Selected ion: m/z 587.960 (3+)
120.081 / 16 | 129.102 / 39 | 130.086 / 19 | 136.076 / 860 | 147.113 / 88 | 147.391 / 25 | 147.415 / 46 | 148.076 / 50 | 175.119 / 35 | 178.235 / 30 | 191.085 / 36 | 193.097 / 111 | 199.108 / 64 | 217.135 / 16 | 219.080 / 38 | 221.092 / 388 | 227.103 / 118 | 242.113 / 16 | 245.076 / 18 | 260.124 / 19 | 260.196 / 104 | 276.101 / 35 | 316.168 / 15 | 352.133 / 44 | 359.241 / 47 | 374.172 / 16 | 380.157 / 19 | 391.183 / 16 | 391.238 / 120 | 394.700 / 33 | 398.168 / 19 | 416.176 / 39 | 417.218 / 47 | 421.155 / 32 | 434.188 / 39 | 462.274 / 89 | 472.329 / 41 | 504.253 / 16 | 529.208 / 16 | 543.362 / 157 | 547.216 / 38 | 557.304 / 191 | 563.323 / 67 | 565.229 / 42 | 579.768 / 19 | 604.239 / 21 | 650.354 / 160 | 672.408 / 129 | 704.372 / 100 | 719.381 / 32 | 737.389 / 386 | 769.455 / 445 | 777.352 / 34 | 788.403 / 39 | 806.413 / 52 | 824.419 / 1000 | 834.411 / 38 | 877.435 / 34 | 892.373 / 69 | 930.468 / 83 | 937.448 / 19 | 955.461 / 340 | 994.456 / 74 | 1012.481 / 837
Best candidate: TPFASTGDDTPEAILAR (0.99)
Formula: C76H120N20O28
Explained intensity: 15%
Bond coverage: 11 of 16
Residues whose order the peaks leave open: T1-P2, F3-A4, T6-D8, L15-A16
Identified fragments:
m/z 120.08: immonium F
m/z 175.12: y1
m/z 199.11: b2
m/z 359.24: y3
m/z 417.22: b4
m/z 472.33: y4
m/z 504.25: b5
m/z 543.36: y5
m/z 672.41: y6
m/z 769.46: y7
m/z 777.35: b8
m/z 892.37: b9

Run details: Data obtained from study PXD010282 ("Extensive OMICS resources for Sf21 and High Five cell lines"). Species in the dataset: Spodoptera frugiperda and Trichoplusia ni. The sample: strain: High Five; material: cells; extract: tryptic peptides, high pH reversed-phase prefractionated; method: MaxQuant Andromeda peak list, HCD FTMS. Proteins were digested with trypsin. Multiply charged fragments may be listed at their singly charged m/z, since the data were charge-deconvoluted.